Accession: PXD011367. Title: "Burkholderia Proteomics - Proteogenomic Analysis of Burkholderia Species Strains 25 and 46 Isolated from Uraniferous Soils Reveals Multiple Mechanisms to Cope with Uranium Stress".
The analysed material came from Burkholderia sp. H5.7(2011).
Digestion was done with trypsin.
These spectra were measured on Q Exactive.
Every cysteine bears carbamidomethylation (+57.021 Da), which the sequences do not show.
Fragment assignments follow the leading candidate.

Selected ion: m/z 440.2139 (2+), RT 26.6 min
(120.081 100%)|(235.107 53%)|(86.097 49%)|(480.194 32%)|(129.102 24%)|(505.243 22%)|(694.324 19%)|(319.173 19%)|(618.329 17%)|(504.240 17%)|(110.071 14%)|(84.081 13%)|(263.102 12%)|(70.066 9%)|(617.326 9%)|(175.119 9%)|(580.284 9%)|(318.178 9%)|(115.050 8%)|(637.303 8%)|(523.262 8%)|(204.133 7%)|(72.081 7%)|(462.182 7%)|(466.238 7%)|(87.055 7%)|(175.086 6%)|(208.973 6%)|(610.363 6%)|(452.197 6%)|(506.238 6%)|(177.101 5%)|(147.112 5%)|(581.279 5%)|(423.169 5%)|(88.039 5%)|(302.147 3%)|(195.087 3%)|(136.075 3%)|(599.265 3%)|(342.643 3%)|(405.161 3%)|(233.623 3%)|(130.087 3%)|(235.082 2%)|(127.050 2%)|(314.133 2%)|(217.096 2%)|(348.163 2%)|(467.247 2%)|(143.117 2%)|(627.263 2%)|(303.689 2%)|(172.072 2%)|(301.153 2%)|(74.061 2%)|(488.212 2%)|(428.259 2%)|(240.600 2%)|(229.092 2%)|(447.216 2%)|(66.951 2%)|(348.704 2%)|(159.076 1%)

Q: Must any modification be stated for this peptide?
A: No, none to report.

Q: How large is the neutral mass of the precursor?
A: 878.413 Da = 2 × (m/z − 1.00728).

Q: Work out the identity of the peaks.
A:
* 147.112 = y_1 +K
* 204.133 = y_2 +G
* 318.178 = y_3 +N
* 447.216 = y_4 +E
* 504.240 = y_5 +G
* 617.326 = y_6 +I
* 263.102 = b_2 +DF
* 129.102 = y_1-18
* 130.087 = y_1-17
* 301.153 = y_3-17
* 88.039 = a_1
* 235.107 = a_2
* 172.072 = int. NG
* 84.081 = imm(K-17)
* 86.097 = imm(L/I)
* 87.055 = imm(N)
* 120.081 = imm(F)

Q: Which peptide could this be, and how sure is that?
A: DFIGENGK - very strong, 99%
Likely co-fragmented peptide: HGGGGGGFGGGGFGSR/3 at m/z 440.87, with y_1 175.119, b_2 195.087, y_3 319.173, b_6 423.169, y_4 466.238, b_7 480.194, y_5 523.262, y_6 580.284, b_8 627.263, y_7 637.303, y_8 694.324